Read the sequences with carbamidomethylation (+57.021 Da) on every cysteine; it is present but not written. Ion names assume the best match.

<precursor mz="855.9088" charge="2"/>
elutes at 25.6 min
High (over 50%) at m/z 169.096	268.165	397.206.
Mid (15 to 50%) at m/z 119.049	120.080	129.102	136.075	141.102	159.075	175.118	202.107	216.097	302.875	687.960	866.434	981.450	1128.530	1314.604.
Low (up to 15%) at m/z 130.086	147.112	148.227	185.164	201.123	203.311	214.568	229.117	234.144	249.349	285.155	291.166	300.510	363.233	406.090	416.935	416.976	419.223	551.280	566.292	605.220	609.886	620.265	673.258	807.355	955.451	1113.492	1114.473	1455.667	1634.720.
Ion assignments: y1 +K (147.112); y2 +S (234.144); y3 +G (291.166); y4 +Q (419.223); y5 +F (566.292); y8 +GKD (866.434); y9 +D (981.450); y10 +F (1128.530); y11 +W (1314.604); b2 +[Delta:H(2)C(2)]-AA (169.096); b3 +V (268.165); b4 +E (397.206); y1-18 (129.102); y1-17 (130.086); a2 (141.102); int(VE-28) (201.123); int(VE) (229.117); F immonium (120.080)
Peptide: [Delta:H(2)C(2)]-AAVEWFDGKDFQGSK - highly likely, 90%
Backbone bonds with an ion: 11 of 14
Protein match: RNA-binding protein EWS (Ewsr1, Q61545)
Location: 424-438
Precursor neutral mass: 1709.803 Da

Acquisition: Sample source (organism): Mus musculus. Conditions of this sample: genotype: wild type; treatment: anti-MCCA antibody pull-down. Protein cleavage by trypsin. Mass spectrometer Q Exactive, fragmentation HCD.